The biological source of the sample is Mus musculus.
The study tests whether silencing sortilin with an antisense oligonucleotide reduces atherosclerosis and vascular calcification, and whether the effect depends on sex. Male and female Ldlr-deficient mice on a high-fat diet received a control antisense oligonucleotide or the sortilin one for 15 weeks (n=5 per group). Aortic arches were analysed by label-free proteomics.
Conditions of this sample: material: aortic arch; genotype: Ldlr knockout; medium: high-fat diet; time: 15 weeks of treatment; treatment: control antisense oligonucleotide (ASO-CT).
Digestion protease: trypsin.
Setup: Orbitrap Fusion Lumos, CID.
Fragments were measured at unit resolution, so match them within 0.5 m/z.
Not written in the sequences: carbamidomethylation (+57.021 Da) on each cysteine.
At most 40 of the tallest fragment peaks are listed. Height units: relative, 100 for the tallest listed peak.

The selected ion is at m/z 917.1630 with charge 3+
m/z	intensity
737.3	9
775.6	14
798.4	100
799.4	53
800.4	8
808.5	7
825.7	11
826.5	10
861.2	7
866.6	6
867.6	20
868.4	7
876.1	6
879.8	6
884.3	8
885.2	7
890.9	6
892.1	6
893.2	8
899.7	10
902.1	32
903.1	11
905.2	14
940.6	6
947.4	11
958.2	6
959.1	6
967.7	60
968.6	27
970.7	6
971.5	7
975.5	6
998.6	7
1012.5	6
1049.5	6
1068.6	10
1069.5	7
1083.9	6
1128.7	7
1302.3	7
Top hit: AILGPM(ox)LLDQPLDGVTTSLPSPEQLK
Confidence: 60%
Explained peaks: 775.6 b15++, 798.4 y7, 799.4 y7 13C, 825.7 b8 or b16++, 867.6 b17-H2O++, 940.6 b9, 967.7 b19-H2O++, 998.6 y9, 1068.6 b10 or b21++, 1302.3 b25++